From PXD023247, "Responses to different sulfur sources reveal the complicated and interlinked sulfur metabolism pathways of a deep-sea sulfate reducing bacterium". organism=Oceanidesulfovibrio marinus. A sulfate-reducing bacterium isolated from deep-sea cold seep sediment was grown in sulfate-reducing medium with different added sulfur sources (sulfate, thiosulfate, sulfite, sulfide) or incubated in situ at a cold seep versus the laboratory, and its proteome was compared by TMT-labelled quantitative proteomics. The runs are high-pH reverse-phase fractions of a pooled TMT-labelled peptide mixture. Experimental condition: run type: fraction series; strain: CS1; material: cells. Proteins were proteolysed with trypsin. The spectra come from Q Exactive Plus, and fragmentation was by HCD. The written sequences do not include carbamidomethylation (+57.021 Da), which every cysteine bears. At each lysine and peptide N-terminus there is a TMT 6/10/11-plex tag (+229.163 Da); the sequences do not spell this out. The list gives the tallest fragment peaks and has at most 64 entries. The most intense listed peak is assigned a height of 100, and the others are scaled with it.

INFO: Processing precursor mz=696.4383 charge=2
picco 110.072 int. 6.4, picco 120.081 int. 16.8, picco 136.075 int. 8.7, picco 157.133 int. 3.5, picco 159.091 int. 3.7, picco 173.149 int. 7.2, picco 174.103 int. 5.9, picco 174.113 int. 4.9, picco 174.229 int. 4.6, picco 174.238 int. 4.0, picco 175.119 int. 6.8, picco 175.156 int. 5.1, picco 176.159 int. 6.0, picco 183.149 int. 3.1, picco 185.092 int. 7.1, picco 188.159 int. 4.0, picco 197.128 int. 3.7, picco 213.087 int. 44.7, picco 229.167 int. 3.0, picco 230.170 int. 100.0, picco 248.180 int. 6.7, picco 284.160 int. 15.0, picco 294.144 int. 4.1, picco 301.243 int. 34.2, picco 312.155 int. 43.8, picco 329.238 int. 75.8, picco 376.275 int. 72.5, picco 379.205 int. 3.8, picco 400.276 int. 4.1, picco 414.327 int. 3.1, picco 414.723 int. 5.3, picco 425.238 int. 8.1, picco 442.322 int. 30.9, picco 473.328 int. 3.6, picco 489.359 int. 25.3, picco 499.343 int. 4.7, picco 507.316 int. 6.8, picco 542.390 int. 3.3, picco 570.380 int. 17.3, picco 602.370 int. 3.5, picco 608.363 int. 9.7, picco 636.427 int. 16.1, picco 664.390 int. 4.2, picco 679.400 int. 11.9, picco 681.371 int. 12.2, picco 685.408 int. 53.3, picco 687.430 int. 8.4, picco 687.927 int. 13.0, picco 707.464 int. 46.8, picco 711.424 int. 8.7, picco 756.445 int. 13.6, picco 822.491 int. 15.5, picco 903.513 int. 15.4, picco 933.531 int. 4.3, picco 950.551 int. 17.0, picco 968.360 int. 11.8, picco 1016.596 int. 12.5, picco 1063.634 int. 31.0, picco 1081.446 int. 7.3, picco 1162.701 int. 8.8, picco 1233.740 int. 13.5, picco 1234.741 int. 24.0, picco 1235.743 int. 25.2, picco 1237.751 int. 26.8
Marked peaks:
y(1): 376.28
y(2): 489.36
y(3): 636.43
y(4): 707.46
y(5): 822.49
y(6): 950.55
y(7): 1063.63
b(1): 329.24
b(2): 442.32
b(3): 570.38
b(4): 685.41
b(5): 756.45
b(6): 903.51
b(7): 1016.60
y(6)-NH3: 933.53
a(1): 301.24
a(2): 414.33
a(3): 542.39
parent-H2O²⁺: 687.43
parent-NH3²⁺: 687.93
Imm-F: 120.08
tag ion: 230.17
Interpretation: VLQDAFLK
Match probability: 0.99
Modifications: only the fixed ones; Molecular formula: C60[13C]8H112N12[15N]2O16; Mass error: +2.2 ppm; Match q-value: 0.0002; Protein's organism: Oceanidesulfovibrio marinus; Order not shown by the fragments: none